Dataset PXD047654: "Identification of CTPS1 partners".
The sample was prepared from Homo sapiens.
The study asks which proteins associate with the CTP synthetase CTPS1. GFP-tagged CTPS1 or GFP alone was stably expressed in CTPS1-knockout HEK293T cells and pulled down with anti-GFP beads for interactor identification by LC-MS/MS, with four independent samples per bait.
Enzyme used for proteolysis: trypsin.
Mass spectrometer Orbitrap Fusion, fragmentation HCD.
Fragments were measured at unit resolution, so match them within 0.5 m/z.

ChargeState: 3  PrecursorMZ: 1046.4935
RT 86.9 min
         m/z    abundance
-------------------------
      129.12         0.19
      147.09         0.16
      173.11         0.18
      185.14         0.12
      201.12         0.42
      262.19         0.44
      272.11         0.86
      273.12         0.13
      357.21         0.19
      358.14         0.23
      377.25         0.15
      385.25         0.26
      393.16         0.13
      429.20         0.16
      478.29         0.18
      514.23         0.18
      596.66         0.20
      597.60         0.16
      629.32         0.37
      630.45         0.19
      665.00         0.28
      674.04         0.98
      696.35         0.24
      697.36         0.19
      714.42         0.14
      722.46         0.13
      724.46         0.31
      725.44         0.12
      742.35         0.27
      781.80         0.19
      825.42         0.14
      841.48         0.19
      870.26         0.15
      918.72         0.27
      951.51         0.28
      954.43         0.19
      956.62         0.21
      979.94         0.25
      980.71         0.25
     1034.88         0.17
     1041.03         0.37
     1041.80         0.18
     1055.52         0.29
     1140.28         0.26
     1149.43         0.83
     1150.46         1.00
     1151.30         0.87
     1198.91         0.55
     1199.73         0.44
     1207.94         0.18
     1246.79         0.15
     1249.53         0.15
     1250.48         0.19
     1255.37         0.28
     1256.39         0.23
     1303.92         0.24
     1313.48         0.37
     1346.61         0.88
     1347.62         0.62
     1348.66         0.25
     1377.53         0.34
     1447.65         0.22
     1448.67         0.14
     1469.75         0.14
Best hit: AEALEDLVGFKELFQTPGHTEESMTDDK
Certainty: very strong, 99%
Not ruled out: nothing close
PTMs: none | Mass error: +1.3 ppm | Intensity explained: 60% | Cleavages seen: 19 of 27 | Species: Homo sapiens | Neutral mass: 3136.459 Da
What each peak is:
129.12: y1-18
147.09: y1
173.11: a2
201.12: b2
262.19: y2
272.11: b3
357.21: a4
377.25: y3
385.25: b4
478.29: y4
514.23: b5
629.32: b6
630.45: b6 13C
674.04: y12^2
696.35: y6
714.42: a7
724.46: y13^2 or b7-18
742.35: b7
781.80: b14^2
825.42: y7
841.48: b8
918.72: y16^2 or y24^3
954.43: y8
979.94: y26^3
1055.52: y9
1140.28: y20-18^2
1149.43: y20^2
1198.91: y21^2
1249.53: y11
1255.37: y22^2
1346.61: y12
1347.62: y12 13C
1377.53: y24^2
1447.65: y13
1448.67: y13 13C